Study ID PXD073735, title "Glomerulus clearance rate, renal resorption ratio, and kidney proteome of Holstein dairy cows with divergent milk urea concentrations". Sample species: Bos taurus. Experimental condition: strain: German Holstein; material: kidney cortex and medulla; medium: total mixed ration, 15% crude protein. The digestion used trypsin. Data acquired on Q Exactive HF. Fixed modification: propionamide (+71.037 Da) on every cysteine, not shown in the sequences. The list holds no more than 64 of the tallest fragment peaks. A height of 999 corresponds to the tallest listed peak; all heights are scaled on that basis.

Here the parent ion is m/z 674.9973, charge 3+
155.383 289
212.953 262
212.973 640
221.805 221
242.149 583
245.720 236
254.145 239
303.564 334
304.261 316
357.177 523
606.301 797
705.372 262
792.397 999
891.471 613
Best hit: LQDIINCNM(ox)VSVAQMTR
Chance of being right: 90%
PTMs: oxidation on M9
Elemental formula: C82H143N25O28S3
Theoretical neutral mass: 2021.9697 Da
Mass error: +0.2 ppm
Bonds covered: 6 of 16
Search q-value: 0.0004
Order not fixed by the main ion series: L1-Q2, I4-M9, A13-R17
Fragment annotation: 606.301: y5, 705.372: y6, 792.397: y7, 891.471: y8, 242.149: b2, 357.177: b3